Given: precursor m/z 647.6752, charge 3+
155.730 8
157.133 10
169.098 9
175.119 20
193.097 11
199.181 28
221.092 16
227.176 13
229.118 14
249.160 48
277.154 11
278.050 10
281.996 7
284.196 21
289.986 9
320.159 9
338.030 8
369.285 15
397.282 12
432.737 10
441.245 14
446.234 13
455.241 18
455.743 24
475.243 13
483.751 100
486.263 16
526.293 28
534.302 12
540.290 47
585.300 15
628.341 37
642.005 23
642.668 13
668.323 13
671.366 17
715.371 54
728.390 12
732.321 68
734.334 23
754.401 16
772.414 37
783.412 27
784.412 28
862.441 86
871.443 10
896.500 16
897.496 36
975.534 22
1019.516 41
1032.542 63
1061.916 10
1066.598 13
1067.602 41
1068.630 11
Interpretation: RVIAC[+57.0215]ATHGIFSGPAVER
Confidence: 90%
Mods: carbamidomethylation on C5 | Chemical formula: C84H137N27O24S | Monoisotopic mass: 1940.0050 Da | Error: -0.7 ppm | Source protein: Ribose-phosphate pyrophosphokinase (prs, O67556) | Neutral mass: 1940.004 Da | Stretches of unproven order: R1-A6, G13-E17
Assigned peaks: 483.751: b9++, 862.441: y8, 1032.542: y10, 715.371: y7, 540.290: b10++, 772.414: b7, 628.341: y6, 642.005: precursor-NH3+++, 975.534: y9, 175.119: y1, 455.241: b8++, 671.366: b6, 754.401: b7-H2O, 585.300: y11++, 229.118: int(VE), 446.234: b8-H2O++, 475.243: b9-NH3++, 277.154: y5-H2O++, 169.098: int(PA)
Probably mixed in: LIGILGQNSLHK (2+), giving 227.176: b2, 284.196: b3, 397.282: b4, 783.412: y7, 896.500: y8, 1066.598: y10

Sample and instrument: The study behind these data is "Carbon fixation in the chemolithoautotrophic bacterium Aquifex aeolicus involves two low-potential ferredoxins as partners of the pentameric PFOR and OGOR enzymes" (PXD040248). The sample is from Aquifex aeolicus. Recorded for this sample: strain: VF5; material: cells; medium: SME mineral medium with H2/CO2 and thiosulfate; time: late exponential phase; extract: soluble fraction. Peptides were generated by digestion with trypsin. Data were collected with HCD fragmentation on Q Exactive.